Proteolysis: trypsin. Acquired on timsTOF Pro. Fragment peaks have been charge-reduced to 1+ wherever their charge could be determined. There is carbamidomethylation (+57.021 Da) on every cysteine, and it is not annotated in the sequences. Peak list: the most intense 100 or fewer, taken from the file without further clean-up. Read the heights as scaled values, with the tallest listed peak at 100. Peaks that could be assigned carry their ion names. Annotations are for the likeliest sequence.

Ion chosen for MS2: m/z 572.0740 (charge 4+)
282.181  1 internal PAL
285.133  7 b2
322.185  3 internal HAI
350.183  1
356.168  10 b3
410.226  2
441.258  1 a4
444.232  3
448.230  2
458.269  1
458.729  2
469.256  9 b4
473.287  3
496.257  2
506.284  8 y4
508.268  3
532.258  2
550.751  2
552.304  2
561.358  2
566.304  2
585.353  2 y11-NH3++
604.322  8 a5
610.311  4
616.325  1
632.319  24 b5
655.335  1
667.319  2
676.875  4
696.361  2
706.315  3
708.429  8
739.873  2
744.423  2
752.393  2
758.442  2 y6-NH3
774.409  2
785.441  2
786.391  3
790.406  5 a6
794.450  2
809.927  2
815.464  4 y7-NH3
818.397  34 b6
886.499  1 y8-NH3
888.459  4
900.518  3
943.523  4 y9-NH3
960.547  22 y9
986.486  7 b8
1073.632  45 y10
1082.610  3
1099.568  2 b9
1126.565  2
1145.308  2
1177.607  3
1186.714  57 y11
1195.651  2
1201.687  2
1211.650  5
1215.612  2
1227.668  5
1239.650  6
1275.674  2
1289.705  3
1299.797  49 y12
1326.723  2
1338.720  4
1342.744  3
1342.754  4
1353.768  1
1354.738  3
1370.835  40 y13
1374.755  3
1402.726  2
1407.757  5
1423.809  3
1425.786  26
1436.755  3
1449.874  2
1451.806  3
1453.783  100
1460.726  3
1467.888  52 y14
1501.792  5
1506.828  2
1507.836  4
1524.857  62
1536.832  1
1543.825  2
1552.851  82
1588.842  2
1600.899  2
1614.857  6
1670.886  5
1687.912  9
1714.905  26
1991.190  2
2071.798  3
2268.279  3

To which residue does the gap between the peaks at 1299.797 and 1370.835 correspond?
That is a gap of 71.038, so it matches alanine (A) (residue mass 71.037).

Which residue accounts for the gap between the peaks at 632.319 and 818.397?
Delta = 186.078; match: tryptophan (W) (residue mass 186.079).

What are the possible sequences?
FHAIYWPALLLGAGLRPPHR
Reliability: firm

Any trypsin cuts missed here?
No site was missed.

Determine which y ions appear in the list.
y4, y9, y10, y11, y12, y13 and y14.